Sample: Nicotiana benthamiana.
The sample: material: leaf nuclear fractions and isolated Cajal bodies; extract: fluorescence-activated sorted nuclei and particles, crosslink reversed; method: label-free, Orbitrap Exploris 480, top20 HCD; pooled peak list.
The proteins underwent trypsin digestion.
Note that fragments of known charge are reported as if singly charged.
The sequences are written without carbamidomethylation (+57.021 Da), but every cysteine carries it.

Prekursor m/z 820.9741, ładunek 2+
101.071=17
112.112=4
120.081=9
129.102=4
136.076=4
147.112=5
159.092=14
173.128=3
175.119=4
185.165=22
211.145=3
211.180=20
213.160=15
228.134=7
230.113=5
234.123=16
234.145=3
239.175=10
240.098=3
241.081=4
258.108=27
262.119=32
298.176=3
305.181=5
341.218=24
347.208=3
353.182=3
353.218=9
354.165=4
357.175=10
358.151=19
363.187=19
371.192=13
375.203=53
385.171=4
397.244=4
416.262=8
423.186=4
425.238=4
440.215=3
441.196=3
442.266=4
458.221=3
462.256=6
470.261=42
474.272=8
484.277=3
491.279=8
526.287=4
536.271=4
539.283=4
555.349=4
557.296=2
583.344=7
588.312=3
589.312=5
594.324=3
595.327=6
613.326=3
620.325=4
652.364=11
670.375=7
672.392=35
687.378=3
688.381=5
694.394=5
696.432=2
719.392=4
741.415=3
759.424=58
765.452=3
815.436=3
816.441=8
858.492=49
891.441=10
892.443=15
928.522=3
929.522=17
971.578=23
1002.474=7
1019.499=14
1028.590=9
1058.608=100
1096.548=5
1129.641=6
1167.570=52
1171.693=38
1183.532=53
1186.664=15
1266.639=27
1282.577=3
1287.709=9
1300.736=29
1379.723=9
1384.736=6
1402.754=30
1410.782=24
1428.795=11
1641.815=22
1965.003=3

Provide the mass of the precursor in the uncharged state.
Taking the proton mass 1.00728 off the m/z and then multiplying by 2 gives 1639.934 Da.

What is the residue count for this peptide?
15 residues long.

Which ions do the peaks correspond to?
Imm-Q	101.071
y1-H2O	129.102
y1	147.112
a2	185.165
PL internal	211.145
b2	213.160
VQ internal	228.134
QE-CO internal	230.113
QE-H2O internal	240.098
QE internal	258.108
SPL internal	298.176
b3	341.218
QEI-H2O internal	353.182
VQE internal	357.175
y3	363.187
QEI internal	371.192
LVSP internal	397.244
a4	442.266
QEIS internal	458.221
y4	462.256
b4	470.261
PLVTD internal	526.287
a5	555.349
b5	583.344
b6-H2O	652.364
b6	670.375
y6	672.392
y7-H2O	741.415
y7	759.424
b7-H2O	765.452
y8	858.492
y9	971.578
y10	1058.608
y11	1171.693
y12	1300.736
y13-H2O	1410.782
y13	1428.795

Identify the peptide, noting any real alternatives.
IVQEISLVSPLVTDK
Reliability: 99%
Lower-ranked matches: none found